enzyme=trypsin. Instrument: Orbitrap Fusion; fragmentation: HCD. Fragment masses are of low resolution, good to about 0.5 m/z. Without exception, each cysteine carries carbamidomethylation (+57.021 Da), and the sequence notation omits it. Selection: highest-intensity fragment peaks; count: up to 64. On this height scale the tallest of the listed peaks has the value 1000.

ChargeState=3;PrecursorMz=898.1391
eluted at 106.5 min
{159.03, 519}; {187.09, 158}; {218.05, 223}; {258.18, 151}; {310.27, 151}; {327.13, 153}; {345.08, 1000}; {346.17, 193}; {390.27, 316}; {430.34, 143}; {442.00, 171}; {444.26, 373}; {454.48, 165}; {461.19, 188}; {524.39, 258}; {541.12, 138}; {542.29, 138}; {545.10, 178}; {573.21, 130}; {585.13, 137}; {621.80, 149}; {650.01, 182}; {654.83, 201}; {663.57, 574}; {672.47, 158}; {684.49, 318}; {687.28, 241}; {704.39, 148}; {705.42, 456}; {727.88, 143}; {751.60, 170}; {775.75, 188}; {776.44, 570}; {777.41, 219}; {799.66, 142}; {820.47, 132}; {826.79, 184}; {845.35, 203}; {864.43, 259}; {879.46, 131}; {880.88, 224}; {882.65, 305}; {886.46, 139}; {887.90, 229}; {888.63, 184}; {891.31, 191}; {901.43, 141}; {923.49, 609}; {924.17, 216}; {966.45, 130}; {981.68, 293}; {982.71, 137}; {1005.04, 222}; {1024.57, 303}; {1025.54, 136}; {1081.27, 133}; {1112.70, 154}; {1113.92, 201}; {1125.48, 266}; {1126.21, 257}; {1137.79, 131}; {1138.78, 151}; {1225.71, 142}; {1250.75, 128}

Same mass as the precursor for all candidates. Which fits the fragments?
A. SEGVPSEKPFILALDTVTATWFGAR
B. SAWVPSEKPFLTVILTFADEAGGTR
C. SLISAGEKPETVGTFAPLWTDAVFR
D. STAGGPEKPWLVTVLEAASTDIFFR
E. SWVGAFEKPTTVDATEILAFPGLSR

Pick B, SAWVPSEKPFLTVILTFADEAGGTR.

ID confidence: almost certain
Peak labels: 258.18 [y2-H2O] | 327.13 [b3-H2O] | 345.08 [b3] | 390.27 [y4] | 444.26 [b4] | 461.19 [y5] | 621.80 [b11(2+)] | 663.57 [b12-H2O(2+)] | 672.47 [b12(2+)] | 705.42 [y7] | 776.44 [y8] | 777.41 [y8 isotope] | 923.49 [y9] | 1024.57 [y10] | 1025.54 [y10 isotope] | 1125.48 [y21(2+)] | 1225.71 [b11-NH3] | 1250.75 [y12 or b24-H2O(2+)]